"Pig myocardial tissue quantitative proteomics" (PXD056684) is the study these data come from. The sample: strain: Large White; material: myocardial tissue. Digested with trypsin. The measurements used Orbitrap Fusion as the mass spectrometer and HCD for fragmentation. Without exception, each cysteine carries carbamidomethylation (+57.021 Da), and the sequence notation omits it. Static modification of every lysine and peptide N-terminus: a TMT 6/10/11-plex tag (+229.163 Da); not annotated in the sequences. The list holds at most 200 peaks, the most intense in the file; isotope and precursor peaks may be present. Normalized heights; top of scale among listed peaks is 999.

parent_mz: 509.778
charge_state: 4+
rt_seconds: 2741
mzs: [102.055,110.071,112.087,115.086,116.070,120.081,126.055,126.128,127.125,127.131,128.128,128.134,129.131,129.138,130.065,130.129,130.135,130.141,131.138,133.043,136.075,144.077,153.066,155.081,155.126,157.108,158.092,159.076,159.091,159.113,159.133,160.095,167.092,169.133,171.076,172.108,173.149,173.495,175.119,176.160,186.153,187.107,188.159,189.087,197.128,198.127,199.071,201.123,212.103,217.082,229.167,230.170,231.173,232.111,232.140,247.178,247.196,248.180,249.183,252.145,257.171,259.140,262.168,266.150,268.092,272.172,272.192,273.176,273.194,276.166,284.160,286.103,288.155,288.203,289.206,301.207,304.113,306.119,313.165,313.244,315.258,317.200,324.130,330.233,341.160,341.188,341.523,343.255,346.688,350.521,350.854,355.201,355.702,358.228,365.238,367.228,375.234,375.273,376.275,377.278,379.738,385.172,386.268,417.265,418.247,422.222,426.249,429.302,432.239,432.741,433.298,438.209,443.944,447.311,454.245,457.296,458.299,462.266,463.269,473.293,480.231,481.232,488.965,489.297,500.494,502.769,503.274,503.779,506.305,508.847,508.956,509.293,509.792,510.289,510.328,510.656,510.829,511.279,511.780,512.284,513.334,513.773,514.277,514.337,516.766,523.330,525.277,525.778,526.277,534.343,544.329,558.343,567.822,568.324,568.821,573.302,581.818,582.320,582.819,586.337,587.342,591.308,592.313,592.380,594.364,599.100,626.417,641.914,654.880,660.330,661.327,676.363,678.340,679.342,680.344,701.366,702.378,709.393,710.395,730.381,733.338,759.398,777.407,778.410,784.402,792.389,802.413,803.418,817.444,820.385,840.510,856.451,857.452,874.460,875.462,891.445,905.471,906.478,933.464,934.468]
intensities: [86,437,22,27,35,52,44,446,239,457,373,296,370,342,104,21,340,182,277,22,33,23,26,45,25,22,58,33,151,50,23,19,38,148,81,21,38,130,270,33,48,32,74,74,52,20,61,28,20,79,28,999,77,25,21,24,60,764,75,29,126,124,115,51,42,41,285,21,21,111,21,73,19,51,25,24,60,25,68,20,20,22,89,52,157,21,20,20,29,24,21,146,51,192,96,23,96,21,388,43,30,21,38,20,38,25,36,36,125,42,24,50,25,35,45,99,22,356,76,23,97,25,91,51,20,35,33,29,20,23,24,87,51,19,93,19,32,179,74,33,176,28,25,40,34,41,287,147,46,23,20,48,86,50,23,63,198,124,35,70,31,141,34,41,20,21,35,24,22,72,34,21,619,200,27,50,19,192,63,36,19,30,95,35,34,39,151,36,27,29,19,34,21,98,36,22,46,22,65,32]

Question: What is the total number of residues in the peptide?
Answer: 16 amino acid residues.

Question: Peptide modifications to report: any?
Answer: Negative.

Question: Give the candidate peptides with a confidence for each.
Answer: DAHRPGWLPVSESVTR, probability 99%

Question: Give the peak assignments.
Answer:
- 230.170: whole tag
- 678.340: y6
- 127.131: reporter
- 126.128: reporter
- 110.071: Imm-H
- 128.128: reporter
- 129.131: reporter
- 462.266: y4
- 129.138: reporter
- 130.135: reporter
- 128.134: reporter
- 525.277: b7^2+
- 131.138: reporter
- 175.119: y1
- 127.125: reporter
- 679.342: y6 isotope
- 581.818: b8^2+
- 709.393: b4
- 130.141: reporter
- 341.160: int. PGW
- 159.091: Imm-W
- 802.413: y14-NH3^2+
- 525.778: b7^2+ isotope
- 355.201: b4^2+
- 591.308: y5
- 432.239: b6^2+
- 582.320: b8^2+ isotope
- 259.140: y2-NH3
- 276.166: y2
- 874.460: y8
- 375.234: y3
- 777.407: y7
- 102.055: Imm-E
- 231.173: whole tag isotope
- 463.269: y4 isotope
- 286.103: int. SES-H2O
- 660.330: y6-H2O
- 573.302: y5-H2O
- 710.395: b4 isotope
- 304.113: int. SES
- 158.092: y1-NH3
- 355.702: b4^2+ isotope
- 266.150: int. PVS-H2O
- 526.277: b7^2+ 2nd isotope
- 454.245: int. PGWL
- 432.741: b6^2+ isotope
- 875.462: y8 isotope
- 582.819: b8^2+ 2nd isotope
- 778.410: y7 isotope
- 592.313: y5 isotope
- 856.451: y8-H2O
- 661.327: y6-H2O isotope
- 516.766: b7-NH3^2+
- 759.398: y7-H2O
- 346.688: b4-NH3^2+
- 680.344: y6 2nd isotope
- 350.521: b7^3+
- 157.108: y1-H2O
- 317.200: a1
- 112.087: Imm-R-NH3
- 130.129: reporter
- 857.452: y8-H2O isotope
- 284.160: int. PVS
- 350.854: b7^3+ isotope
- 288.155: int. SVT
- 160.095: Imm-W isotope

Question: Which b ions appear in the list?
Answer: b4, b6, b7 and b8.

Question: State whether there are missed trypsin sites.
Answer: No, none.

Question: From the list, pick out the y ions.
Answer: y1, y2, y3, y4, y5, y6, y7 and y8.

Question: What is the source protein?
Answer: Titin (A0A480SN35), residues 24648 to 24663; it is shared, with other genes numbering 18.